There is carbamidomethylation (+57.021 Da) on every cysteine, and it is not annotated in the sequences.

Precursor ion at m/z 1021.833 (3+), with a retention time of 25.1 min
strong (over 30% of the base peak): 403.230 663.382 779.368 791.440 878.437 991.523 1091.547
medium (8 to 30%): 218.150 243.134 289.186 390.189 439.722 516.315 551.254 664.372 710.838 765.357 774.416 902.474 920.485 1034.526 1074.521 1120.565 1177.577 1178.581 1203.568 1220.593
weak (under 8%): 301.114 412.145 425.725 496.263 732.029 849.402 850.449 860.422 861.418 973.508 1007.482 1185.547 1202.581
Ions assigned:
218.150,y2 +AK
765.357,y7
878.437,y8 +I
439.722,y8++
860.422,b15++
861.418,y8-NH3
Top candidate: ITSAGM[+15.9949]YFLGFPVYRLDHTINSM[+15.9949]AQAK
Match probability: 55%
Other candidates: DVFMKLSLNDLSYRCFPTEGQWSAAK (10%); something unlisted (35%)
Another sequence also explains some of the peaks.

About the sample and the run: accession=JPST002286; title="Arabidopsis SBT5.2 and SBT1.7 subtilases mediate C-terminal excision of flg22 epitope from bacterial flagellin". Recorded for this sample: organism: Arabidopsis thaliana; strain: Columbia; material: native 2D gel piece of submerged culture medium; genotype: wild type; medium: B5 liquid medium with 1% sucrose; extract: in-gel Lys-C/trypsin digest. Proteolysis: trypsin. Fragmentation: HCD; instrument: Q Exactive.